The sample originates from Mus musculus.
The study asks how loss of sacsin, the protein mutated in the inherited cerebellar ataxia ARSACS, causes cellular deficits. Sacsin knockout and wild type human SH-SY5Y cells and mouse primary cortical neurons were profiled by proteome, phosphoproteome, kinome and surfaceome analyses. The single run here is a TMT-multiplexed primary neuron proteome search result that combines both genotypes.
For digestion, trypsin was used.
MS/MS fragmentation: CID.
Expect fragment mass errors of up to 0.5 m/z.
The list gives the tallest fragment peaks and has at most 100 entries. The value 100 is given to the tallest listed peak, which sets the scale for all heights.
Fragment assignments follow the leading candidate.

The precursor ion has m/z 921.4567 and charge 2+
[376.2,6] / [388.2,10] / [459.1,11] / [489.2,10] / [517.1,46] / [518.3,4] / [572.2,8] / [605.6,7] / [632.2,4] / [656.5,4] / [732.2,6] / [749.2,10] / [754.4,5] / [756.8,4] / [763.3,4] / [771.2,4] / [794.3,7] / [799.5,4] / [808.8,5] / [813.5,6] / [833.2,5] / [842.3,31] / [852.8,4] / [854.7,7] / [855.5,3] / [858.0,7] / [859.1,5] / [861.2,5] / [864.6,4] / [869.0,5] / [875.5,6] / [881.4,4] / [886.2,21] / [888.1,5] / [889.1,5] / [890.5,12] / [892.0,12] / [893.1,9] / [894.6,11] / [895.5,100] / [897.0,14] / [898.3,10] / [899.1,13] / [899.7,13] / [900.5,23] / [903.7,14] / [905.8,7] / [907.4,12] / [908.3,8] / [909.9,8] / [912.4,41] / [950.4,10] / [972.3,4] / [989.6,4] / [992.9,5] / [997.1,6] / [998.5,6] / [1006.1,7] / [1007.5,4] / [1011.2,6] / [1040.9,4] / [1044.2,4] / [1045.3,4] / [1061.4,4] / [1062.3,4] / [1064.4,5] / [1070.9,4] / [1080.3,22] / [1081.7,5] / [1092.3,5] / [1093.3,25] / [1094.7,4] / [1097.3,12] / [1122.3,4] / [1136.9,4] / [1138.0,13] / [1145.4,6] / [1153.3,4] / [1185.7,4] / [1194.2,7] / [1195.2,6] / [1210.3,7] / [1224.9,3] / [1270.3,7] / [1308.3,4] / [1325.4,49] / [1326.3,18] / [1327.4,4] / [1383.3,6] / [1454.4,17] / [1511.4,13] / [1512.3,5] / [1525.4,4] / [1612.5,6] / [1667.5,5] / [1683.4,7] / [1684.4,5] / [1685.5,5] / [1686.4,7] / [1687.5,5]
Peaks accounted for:
b2 or y4	388.2
b3	459.1
y5	517.1
y5 M+1	518.3
b4	572.2
y6	632.2
b5	732.2
y8	892.0
prec-H2O++	912.4
b6	950.4
y9-H2O	1092.3
y9-NH3	1093.3
b7	1097.3
b8	1210.3
y10	1270.3
b9	1325.4
b9 M+1	1326.3
y12 or b10	1454.4
y13	1511.4
y13 M+1	1512.3
b11	1525.4
b13	1667.5
Hits:
1) [+229.1629]-TGALC[+57.0215]W[+31.9898]FLDEAAAR	fairly high
Elemental formula: C78[13C]4H125N20[15N]O25S; Calculated mass: 1840.8981 Da; Error: +0.4 ppm; Intensity explained: 33%; Cleavages seen: 10 of 13